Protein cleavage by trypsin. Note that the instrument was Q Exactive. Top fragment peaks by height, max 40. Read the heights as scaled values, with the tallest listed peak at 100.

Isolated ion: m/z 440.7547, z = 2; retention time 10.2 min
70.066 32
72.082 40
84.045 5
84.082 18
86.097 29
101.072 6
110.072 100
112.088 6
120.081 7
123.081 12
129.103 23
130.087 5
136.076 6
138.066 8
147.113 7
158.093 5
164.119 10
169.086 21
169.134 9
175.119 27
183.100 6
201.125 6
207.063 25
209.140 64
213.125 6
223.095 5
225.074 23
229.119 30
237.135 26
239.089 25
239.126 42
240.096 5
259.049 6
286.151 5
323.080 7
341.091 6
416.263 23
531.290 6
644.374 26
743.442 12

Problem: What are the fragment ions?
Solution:
175.12 → y1 +R
416.26 → y3 +LQ
531.29 → y4 +D
644.37 → y5 +I
743.44 → y6 +V
237.14 → b2 +HV
158.09 → y1-NH3
286.15 → y2-NH3
209.14 → a2
201.13 → int ID-CO
229.12 → int ID
72.08 → imm V
84.05 → imm Q-NH3
86.10 → imm L/I
101.07 → imm Q
110.07 → imm H
112.09 → imm R-NH3

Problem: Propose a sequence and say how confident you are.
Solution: HVIDLQR
Posterior probability: 0.99
Lower-ranked matches: n/a

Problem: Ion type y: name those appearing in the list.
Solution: y1, y3, y4, y5 and y6.

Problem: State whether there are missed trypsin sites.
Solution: Missed cleavages: none.